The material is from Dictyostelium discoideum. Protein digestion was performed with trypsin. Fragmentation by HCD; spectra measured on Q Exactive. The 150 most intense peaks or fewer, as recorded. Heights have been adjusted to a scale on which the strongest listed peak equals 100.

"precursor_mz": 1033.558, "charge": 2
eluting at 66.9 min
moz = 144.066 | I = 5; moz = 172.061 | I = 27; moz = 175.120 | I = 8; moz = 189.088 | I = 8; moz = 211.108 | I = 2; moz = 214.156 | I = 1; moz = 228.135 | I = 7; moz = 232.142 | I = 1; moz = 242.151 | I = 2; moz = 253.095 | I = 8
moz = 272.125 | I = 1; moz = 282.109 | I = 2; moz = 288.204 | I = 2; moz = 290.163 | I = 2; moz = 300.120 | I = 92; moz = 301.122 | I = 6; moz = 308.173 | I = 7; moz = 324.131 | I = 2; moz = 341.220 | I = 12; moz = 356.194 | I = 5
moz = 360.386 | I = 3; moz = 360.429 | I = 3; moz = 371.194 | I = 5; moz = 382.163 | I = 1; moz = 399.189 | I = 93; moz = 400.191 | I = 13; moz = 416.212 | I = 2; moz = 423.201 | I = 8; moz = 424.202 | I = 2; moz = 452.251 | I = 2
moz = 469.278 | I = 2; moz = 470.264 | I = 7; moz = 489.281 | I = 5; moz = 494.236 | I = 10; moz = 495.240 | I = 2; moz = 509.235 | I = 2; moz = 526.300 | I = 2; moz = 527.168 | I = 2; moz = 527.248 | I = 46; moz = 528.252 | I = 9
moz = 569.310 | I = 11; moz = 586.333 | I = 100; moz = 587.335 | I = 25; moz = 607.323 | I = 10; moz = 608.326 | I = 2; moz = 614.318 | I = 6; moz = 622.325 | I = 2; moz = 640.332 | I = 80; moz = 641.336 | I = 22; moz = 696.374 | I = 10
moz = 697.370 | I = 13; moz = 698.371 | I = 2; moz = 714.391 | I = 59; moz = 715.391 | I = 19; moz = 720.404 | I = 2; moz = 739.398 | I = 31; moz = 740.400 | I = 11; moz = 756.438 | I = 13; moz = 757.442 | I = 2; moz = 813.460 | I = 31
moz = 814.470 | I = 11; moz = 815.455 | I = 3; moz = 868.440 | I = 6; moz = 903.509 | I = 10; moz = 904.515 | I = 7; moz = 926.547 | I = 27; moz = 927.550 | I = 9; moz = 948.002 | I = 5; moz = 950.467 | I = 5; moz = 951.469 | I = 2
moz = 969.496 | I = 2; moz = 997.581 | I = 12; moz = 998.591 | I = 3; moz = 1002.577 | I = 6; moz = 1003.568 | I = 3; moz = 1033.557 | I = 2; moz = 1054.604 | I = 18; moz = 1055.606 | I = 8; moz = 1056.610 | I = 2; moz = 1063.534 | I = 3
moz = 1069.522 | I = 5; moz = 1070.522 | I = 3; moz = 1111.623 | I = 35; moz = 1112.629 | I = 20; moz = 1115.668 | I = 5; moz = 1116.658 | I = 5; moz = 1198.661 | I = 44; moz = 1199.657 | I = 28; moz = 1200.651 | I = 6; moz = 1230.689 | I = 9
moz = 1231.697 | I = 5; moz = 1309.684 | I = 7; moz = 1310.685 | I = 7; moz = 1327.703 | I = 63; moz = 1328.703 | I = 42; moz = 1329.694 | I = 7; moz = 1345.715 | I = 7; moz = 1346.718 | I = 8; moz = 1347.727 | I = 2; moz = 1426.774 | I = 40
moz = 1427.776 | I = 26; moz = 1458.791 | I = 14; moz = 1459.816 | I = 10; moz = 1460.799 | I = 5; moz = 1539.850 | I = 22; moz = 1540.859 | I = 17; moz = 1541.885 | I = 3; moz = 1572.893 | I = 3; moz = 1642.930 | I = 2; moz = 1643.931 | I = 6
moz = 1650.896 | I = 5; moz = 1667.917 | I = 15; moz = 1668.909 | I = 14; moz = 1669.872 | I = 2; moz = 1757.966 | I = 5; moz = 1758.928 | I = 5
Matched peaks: 175.120 y1 +R; 232.142 y2 +G; 756.438 y7; 903.509 y8 +F; 1002.577 y9 +V; 1115.668 y10 +L; 1230.689 y11 +D; 1345.715 y12 +D; 1458.791 y13 +L; 1642.930 y15 +AI; 1757.966 y16 +D; 948.002 y17++ +H; 308.173 b3 +AVH; 423.201 b4 +D; 494.236 b5 +A; 607.323 b6 +I; 720.404 b7 +L; 950.467 b9 +DD; 1063.534 b10 +L; 1309.684 b12 +VF; 1327.703 y12-H2O; 813.460 y15-NH3++; 290.163 b3-H2O; 324.131 int HDA; 424.202 b4 M+1; 495.240 b5 M+1; 608.326 b6 M+1; 757.442 y7 M+1; 904.515 y8 M+1; 951.469 b9 M+1; 1231.697 y11 M+1; 1310.685 b12 M+1; 1328.703 y12-H2O M+1; 1346.718 y12 M+1; 1347.727 y12 M+2; 1643.931 y15 M+1
First choice: AVHDAILDDLVFPNTIVGR at M+1, probability 0.85; none of these, probability 0.15
Modifications: none
Chemical formula: C93H149N25O28
Calculated mass: 2064.1004 Da
Explained intensity: 21%
Precursor neutral mass: 2065.101 Da (M+1 peak)
Residues the ladder does not order: A1-V2, P13-V17